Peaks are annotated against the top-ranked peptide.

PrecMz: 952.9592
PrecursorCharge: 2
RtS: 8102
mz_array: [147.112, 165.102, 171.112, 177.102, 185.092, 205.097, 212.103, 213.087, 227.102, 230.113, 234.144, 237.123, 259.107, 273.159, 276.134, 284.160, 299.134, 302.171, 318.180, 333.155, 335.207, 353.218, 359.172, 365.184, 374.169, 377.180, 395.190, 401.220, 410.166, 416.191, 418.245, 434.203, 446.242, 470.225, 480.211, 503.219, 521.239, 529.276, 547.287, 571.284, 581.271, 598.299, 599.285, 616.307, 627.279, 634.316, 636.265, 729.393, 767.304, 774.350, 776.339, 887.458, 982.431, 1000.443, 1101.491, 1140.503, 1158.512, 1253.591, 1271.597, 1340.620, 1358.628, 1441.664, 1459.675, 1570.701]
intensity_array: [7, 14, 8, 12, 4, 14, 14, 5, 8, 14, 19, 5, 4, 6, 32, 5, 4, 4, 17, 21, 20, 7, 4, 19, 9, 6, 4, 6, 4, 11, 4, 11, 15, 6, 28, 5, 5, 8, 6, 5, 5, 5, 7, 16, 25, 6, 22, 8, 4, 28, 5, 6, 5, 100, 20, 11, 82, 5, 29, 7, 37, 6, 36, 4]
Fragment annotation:
- y1, 147.112
- y2, 234.144
- y3, 365.184
- y4, 480.211
- y5, 627.279
- y6, 774.350
- y8, 1000.443
- y9, 1101.491
- y10, 1158.512
- y11, 1271.597
- y12, 1358.628
- y13, 1459.675
- b2, 171.112
- b3, 318.180
- b4, 446.242
- b5, 547.287
- b6, 634.316
- y8-H2O, 982.431
- y10-H2O, 1140.503
- y11-H2O, 1253.591
- y12-H2O, 1340.620
- y13-H2O, 1441.664
- y14-NH3, 1570.701
- b5-H2O, 529.276
- b6-H2O, 616.307
- b7-H2O, 729.393
- b9-H2O, 887.458
- a4, 418.245
- int(GF-CO), 177.102
- int(GF), 205.097
- int(QT-H2O), 212.103
- int(PE), 227.102
- int(QT), 230.113
- int(FQ), 276.134
- int(TSL-H2O), 284.160
- int(TSL), 302.171
- int(GFQ), 333.155
- int(FQT-H2O), 359.172
- int(PEF), 374.169
- int(FQT), 377.180
- int(GFQT), 434.203
- int(PEFF), 521.239
- int(PEFFD), 636.265
- int(PEFFDM), 767.304
Plausible peptides:
#1 IGFQTSLGTPEFFDMSK, confident
Mods: none
Chemical formula: C87H129N19O27S
Calculated mass: 1903.9026 Da
Mass error: +0.7 ppm
Matched intensity: 85%
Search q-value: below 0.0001
Protein: Chromosome passenger complex (CPC) protein INCENP N terminal (LtaPh_3539500, A0A640KUY9)
Position in protein: 237-253
Neutral mass: 1903.904 Da

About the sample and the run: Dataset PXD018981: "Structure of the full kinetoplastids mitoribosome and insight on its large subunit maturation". The study's record names Leishmania tarentolae and Trypanosoma cruzi cruzi. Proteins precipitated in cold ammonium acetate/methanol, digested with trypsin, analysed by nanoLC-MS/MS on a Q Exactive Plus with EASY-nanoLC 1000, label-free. Proteins were proteolysed with trypsin.